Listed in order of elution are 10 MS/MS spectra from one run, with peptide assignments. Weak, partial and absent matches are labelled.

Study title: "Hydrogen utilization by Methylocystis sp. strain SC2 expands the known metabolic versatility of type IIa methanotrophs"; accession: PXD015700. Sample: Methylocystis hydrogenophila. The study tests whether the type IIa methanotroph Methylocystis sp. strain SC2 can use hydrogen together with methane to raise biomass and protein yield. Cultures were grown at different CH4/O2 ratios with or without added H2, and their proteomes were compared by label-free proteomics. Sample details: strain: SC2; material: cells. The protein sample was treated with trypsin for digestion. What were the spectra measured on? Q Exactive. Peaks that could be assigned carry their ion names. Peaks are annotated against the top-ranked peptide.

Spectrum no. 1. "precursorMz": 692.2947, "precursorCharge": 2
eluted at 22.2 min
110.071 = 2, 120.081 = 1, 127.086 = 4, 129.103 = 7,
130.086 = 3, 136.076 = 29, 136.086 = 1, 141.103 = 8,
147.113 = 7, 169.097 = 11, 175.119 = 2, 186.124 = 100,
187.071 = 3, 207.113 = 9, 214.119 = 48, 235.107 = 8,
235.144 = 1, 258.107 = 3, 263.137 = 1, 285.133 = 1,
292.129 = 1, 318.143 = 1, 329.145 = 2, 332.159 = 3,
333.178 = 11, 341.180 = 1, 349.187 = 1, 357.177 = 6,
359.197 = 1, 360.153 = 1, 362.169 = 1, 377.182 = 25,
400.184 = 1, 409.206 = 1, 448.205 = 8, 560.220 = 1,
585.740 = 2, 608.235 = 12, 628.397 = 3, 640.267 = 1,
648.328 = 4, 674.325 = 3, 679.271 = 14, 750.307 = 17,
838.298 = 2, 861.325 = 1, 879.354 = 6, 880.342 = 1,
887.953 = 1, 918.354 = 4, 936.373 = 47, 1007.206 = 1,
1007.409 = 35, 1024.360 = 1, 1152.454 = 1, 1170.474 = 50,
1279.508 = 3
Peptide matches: unknown

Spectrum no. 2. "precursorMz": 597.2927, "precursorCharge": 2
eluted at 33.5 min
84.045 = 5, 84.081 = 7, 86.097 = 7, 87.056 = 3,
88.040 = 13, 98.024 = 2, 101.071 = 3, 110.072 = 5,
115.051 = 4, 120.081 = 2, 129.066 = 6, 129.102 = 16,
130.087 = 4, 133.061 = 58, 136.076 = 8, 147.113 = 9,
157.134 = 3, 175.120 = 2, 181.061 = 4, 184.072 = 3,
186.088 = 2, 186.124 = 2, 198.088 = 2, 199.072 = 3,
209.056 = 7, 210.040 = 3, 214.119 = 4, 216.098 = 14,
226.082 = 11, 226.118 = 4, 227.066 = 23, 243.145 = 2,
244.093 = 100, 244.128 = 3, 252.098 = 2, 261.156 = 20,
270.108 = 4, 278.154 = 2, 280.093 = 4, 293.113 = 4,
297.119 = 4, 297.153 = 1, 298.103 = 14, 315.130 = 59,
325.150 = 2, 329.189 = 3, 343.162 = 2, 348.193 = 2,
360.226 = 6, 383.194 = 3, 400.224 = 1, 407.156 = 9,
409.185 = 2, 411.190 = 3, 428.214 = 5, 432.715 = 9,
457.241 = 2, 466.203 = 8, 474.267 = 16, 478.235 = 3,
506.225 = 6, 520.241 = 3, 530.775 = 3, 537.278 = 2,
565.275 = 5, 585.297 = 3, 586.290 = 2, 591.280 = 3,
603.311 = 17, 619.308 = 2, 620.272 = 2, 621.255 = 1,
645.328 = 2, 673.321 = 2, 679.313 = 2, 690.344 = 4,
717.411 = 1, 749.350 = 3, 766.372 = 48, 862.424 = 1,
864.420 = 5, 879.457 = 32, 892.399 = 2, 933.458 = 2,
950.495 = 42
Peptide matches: none found

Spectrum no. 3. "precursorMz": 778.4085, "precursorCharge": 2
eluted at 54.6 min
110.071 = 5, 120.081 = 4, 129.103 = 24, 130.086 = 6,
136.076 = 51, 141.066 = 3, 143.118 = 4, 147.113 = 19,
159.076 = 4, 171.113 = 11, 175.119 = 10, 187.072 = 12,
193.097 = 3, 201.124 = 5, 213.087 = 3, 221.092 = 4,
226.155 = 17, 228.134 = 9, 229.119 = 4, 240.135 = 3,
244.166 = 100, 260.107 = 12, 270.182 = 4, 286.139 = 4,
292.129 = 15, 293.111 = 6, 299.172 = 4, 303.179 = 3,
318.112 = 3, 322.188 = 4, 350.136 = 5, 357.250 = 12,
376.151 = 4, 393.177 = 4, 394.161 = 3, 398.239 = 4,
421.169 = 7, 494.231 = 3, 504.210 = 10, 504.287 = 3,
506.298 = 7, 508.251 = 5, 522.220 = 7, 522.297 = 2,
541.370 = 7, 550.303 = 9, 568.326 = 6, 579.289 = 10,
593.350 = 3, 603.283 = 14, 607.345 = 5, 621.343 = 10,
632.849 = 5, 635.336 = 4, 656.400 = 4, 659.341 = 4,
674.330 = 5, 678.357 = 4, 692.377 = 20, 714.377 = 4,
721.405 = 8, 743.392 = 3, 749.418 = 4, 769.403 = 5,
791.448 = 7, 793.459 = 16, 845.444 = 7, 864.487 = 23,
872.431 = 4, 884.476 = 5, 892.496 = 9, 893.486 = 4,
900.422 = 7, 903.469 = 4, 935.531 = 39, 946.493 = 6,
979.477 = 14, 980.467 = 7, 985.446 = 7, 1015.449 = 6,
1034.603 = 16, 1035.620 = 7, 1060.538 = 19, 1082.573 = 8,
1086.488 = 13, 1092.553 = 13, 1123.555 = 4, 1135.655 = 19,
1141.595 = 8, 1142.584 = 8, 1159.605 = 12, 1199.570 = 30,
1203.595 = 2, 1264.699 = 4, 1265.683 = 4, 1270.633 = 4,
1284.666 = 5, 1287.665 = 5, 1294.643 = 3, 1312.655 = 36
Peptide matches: no reliable match
Several fragments fit a peptide of similar m/z: VAVQVNTSVENIGAR/2 at m/z 778.92, with b2 = 171.113 | y1 = 175.119 | b3 = 270.182 | y3 = 303.179 | b4 = 398.239 | y8 = 845.444 | y9 = 946.493 | y10 = 1060.538 | y11 = 1159.605 | y12 = 1287.665

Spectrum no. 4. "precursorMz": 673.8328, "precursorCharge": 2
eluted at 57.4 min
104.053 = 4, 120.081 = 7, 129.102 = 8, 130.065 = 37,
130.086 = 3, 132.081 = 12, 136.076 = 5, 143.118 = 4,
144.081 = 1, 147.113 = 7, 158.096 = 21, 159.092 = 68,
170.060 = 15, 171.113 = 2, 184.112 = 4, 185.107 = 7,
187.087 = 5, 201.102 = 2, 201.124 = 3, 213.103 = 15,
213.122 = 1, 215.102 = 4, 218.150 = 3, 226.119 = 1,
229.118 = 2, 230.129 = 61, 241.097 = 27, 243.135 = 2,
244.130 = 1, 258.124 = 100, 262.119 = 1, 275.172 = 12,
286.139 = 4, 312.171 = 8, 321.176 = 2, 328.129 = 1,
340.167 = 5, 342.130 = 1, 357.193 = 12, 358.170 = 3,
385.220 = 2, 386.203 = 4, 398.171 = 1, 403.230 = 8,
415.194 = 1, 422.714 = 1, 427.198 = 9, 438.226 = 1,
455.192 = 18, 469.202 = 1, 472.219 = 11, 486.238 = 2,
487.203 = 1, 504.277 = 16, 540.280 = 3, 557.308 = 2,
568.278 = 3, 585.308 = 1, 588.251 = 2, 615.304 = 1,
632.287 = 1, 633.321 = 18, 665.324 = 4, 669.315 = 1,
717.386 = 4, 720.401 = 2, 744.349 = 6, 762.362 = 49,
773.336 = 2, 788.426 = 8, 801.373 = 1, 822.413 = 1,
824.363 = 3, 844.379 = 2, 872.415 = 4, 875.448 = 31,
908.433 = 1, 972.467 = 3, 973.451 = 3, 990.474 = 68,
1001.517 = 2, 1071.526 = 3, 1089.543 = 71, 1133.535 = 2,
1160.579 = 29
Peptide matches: no reliable match

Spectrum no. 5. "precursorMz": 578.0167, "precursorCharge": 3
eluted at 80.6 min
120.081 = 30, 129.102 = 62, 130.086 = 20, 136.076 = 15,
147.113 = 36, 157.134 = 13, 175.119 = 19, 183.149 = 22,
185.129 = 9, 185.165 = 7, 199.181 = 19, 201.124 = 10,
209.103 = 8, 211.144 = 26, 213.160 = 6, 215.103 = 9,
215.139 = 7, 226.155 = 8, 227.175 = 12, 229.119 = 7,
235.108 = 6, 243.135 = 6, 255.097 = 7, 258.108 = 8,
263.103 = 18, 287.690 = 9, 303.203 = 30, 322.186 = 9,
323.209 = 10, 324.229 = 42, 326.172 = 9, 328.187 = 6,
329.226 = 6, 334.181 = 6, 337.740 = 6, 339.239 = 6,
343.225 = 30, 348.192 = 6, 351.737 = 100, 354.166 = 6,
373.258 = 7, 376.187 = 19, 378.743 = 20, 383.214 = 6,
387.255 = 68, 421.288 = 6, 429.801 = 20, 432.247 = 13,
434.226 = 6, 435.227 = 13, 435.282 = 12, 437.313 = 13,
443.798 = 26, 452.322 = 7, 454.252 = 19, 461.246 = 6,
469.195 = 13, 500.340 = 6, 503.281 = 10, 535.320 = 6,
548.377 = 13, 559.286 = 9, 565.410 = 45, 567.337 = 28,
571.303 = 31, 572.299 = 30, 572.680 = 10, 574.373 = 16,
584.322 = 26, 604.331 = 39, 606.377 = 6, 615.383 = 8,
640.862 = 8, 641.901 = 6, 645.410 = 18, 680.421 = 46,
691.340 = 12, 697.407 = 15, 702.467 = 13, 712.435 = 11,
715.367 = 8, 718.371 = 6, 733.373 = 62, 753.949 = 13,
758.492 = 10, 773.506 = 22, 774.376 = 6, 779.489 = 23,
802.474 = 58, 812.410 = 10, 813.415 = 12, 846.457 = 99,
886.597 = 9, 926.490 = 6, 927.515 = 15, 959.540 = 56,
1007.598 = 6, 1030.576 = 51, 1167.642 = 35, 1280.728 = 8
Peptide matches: unidentified
Several fragments fit a peptide of similar m/z: FDLVLLAAHR/2 at m/z 577.84, with y1 = 175.119 | b2 = 263.103 | b3 = 376.187 | y3 = 383.214 | y4 = 454.252 | y5 = 567.337 | y6 = 680.421 | y7 = 779.489 | y9 = 1007.598

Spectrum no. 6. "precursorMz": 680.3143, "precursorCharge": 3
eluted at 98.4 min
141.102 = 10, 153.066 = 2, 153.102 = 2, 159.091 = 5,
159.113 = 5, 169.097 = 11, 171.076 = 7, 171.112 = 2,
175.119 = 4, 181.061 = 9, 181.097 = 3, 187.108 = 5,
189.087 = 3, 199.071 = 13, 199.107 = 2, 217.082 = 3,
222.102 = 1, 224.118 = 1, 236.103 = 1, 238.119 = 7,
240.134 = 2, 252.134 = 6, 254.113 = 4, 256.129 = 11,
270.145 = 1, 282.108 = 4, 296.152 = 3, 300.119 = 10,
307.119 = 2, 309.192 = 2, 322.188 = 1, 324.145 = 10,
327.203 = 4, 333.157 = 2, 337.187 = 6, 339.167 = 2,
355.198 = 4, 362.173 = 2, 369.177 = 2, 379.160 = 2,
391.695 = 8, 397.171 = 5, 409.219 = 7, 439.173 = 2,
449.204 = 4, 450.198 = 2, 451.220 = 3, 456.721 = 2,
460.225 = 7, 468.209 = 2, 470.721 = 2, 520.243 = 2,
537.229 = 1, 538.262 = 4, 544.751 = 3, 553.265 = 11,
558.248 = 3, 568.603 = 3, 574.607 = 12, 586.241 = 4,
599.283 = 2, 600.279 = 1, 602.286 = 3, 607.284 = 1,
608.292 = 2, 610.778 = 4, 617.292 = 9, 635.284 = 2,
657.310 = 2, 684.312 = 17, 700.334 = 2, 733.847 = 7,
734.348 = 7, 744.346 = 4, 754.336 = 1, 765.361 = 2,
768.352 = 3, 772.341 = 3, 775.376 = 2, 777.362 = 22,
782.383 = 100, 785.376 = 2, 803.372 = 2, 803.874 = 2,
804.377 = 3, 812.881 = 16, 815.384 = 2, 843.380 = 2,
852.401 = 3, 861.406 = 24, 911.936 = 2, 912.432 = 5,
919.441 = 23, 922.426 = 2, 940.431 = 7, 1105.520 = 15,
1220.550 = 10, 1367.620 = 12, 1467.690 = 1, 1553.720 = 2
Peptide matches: unknown

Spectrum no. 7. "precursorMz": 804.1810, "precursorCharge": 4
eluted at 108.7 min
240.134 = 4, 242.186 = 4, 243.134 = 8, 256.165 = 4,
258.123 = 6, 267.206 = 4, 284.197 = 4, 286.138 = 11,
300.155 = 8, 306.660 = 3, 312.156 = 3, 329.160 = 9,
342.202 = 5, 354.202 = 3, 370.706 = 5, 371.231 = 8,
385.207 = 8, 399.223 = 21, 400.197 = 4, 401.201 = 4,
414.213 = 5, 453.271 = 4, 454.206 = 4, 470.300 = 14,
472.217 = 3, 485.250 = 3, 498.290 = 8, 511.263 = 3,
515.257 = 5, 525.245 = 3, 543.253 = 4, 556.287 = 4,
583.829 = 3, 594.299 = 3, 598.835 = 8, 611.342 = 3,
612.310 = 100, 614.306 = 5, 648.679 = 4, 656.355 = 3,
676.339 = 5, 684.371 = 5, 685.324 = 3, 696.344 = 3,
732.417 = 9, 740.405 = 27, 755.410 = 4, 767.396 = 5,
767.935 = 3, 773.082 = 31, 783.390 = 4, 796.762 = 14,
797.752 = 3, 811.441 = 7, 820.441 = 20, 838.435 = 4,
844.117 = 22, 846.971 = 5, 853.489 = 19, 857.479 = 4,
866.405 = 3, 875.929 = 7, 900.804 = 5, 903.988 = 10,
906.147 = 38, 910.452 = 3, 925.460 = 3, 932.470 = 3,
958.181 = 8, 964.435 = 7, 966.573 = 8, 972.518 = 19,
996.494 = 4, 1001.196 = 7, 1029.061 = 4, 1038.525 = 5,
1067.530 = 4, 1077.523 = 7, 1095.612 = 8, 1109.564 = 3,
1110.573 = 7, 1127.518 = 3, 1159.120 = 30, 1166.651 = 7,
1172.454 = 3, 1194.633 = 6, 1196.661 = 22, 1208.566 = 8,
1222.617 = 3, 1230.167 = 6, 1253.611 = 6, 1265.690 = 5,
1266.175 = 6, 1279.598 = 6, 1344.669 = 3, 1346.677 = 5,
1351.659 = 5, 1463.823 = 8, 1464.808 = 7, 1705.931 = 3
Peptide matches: no reliable match

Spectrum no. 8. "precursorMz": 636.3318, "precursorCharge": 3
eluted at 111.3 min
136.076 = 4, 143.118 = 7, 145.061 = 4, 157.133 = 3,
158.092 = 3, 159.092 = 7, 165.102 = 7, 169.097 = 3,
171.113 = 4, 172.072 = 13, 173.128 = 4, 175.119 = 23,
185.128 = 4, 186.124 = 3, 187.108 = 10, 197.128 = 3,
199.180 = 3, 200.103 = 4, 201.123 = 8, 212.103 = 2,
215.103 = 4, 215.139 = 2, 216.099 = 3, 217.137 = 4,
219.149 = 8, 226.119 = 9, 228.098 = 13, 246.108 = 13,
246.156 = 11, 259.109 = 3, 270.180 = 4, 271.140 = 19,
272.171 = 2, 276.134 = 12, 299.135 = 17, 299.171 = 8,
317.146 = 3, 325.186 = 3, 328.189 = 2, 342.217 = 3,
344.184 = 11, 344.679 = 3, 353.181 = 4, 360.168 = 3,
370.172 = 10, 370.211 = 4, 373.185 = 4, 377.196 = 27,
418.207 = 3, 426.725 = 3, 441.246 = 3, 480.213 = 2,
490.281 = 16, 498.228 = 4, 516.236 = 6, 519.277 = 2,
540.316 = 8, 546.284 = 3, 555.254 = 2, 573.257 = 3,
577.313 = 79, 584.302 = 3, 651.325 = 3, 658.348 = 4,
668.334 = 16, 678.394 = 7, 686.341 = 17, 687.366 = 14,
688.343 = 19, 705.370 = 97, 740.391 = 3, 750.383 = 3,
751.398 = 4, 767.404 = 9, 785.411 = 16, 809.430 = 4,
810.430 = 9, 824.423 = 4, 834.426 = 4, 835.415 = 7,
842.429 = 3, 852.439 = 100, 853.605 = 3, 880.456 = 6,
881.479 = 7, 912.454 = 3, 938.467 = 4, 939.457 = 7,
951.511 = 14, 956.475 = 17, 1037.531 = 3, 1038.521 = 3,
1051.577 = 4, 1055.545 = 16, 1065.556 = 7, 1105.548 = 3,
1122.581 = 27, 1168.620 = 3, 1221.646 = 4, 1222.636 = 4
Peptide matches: not identified

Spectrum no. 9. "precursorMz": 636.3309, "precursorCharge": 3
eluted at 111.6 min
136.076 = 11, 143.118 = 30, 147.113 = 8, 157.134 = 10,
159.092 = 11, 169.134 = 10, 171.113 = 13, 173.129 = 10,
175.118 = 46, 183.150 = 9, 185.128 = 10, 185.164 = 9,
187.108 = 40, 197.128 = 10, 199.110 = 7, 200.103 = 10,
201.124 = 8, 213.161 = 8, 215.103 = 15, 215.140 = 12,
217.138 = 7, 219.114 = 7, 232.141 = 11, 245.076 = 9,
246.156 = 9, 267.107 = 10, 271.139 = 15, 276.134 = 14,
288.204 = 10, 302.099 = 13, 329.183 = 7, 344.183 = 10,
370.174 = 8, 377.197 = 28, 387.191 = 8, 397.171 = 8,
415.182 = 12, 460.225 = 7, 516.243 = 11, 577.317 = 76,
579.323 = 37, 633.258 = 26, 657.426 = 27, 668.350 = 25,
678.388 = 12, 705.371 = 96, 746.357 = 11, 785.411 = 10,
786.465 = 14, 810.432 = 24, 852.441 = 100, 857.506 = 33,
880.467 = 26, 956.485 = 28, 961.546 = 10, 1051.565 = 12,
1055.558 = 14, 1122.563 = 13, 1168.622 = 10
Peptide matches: unassigned

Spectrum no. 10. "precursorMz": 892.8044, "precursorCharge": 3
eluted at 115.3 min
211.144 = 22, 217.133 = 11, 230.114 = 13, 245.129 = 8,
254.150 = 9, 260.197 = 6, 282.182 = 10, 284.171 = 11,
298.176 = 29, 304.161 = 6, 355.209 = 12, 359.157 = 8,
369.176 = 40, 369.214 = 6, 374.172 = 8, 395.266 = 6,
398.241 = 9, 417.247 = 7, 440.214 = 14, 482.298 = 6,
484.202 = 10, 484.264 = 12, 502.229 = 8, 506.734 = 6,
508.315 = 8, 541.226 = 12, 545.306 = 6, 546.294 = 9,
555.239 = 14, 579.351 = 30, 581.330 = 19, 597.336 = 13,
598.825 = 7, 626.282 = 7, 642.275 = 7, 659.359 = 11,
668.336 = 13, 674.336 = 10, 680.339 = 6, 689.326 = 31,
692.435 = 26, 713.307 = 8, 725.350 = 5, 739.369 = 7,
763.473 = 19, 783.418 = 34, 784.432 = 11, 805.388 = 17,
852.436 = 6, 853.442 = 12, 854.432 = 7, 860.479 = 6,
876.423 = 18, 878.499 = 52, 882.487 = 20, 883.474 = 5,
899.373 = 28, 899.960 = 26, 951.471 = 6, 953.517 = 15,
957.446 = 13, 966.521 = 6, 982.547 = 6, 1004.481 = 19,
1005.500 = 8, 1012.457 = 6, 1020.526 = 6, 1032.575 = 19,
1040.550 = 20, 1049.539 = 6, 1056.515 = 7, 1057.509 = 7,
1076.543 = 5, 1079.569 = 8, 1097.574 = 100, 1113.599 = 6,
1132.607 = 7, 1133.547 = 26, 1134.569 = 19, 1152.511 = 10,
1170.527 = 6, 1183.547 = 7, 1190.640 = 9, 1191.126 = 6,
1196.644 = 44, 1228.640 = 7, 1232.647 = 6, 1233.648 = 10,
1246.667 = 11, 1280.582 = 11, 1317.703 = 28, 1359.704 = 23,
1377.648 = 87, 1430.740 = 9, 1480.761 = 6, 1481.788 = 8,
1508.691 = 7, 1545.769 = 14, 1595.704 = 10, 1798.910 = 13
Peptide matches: no reliable match